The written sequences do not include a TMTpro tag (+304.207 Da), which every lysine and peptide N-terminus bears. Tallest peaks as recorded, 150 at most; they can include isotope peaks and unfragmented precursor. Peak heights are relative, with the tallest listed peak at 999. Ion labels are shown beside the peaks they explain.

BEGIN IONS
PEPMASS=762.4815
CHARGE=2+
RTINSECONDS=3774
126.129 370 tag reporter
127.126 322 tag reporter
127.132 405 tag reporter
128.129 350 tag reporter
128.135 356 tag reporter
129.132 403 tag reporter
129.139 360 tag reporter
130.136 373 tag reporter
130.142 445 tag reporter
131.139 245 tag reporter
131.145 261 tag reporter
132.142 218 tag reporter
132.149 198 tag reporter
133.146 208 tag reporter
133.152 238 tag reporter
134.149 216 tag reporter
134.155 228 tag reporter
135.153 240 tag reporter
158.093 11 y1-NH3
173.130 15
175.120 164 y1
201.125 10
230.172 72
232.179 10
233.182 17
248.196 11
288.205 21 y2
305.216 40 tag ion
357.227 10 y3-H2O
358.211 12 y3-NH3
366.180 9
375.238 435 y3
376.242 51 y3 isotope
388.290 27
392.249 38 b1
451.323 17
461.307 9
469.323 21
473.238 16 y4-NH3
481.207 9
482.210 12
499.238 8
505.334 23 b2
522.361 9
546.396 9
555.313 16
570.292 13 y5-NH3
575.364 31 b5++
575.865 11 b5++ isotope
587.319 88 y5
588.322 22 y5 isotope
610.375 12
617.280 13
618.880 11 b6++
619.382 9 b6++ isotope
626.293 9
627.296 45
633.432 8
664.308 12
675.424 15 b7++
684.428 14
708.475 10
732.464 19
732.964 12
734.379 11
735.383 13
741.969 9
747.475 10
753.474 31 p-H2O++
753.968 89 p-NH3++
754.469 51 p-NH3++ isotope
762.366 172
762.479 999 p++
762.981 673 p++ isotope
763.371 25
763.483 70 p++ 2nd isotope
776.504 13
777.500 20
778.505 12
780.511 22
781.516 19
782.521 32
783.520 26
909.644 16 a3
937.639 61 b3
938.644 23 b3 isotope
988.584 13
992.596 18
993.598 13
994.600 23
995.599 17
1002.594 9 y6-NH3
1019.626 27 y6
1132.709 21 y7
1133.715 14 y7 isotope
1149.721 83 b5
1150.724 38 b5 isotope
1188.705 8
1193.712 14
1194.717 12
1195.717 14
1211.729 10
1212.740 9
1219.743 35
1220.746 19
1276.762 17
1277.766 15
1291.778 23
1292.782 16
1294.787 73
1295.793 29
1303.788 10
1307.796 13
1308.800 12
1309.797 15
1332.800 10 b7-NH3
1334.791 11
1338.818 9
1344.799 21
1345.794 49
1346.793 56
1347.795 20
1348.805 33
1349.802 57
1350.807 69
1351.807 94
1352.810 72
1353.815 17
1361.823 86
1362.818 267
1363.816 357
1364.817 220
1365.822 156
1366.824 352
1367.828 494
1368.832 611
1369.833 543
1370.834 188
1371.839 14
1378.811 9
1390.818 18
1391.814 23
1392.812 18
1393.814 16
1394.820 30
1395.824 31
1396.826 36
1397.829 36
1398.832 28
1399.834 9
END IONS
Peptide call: SLKPDSIR (0.99)
Modifications: only the fixed ones
Precursor error: +10.2 ppm
Protein: Aflatoxin B1 aldehyde reductase member 2 (Akr7a2, Q8CG76)
Residues whose order the peaks leave open: P4-D5

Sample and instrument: Sample from Mus musculus. Conditions of this sample: run type: fraction series; material: hippocampus; fraction: 8. The peptides result from digestion with trypsin. The instrument in this experiment was Orbitrap Exploris 480; ions were fragmented by HCD.